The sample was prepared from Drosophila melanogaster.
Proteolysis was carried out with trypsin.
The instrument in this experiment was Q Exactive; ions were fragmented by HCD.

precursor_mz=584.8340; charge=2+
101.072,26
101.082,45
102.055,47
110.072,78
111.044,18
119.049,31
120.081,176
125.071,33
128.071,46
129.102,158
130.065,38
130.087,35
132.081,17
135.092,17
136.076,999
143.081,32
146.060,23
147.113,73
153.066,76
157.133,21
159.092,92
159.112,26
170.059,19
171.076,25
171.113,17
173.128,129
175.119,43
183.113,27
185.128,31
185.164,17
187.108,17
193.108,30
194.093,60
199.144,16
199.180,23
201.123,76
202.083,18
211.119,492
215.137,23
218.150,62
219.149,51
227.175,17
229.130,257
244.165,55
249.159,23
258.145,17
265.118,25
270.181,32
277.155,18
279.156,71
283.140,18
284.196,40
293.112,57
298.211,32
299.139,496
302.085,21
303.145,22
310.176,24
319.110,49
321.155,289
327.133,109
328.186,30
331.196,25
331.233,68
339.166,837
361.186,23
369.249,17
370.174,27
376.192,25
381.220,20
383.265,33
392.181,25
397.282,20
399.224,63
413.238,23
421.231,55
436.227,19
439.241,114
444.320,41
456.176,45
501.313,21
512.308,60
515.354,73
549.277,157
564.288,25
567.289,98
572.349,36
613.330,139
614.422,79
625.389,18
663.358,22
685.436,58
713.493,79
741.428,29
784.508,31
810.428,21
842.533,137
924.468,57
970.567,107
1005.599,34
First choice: YYEVVALLAK
Match probability: 99%
PTMs: none
Elemental formula: C57H89N11O15
Precursor error: -0.4 ppm
Explained intensity: 38%
Bonds covered: 9 of 9
Species: Drosophila melanogaster
Neutral mass: 1167.653 Da
Order not shown by the fragments: none
Annotation: y1 +K (147.113) | y2 +A (218.150) | y3 +L (331.233) | y4 +L (444.320) | y5 +A (515.354) | y6 +V (614.422) | y7 +V (713.493) | y8 +E (842.533) | y9 +Y (1005.599) | b2 +YY (327.133) | b3 +E (456.176) | y1-H2O (129.102) | y1-NH3 (130.087) | y2-NH3 (201.123) | a2 (299.139) | internal VVA (270.181) | internal VAL (284.196) | internal ALL (298.211) | internal EVV-H2O (310.176) | internal EVV (328.186) | internal ALLA (369.249) | internal VVAL (383.265) | internal YEV (392.181) | internal VALL (397.282) | internal EVVA (399.224) | Imm-E (102.055) | Imm-Y (136.076)